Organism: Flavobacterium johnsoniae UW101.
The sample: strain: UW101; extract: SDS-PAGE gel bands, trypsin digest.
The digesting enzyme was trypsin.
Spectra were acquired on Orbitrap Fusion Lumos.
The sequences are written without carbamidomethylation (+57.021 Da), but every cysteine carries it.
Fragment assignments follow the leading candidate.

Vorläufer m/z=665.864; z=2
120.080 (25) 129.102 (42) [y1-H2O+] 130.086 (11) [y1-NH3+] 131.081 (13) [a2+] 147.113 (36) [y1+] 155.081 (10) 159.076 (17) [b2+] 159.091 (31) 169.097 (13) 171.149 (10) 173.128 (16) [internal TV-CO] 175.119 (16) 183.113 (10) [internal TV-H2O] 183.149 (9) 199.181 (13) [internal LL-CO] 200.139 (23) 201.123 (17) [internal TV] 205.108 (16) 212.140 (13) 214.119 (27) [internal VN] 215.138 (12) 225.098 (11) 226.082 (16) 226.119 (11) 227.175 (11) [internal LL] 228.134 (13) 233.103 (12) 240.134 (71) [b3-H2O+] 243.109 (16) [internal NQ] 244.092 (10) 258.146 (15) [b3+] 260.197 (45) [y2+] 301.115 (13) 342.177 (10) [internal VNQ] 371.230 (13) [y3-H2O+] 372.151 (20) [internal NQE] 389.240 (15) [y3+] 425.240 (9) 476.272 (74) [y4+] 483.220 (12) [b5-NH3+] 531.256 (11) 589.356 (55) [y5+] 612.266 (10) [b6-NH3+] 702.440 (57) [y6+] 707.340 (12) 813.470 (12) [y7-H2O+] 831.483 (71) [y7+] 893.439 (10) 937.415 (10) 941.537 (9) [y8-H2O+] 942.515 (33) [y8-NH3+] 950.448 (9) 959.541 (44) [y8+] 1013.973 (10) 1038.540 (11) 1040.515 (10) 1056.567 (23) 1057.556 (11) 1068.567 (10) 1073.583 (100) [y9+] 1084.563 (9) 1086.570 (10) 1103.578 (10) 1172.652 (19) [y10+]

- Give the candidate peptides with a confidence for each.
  {"GTVNQELLSELK": 0.99}

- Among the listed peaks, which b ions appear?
  b2 and b3.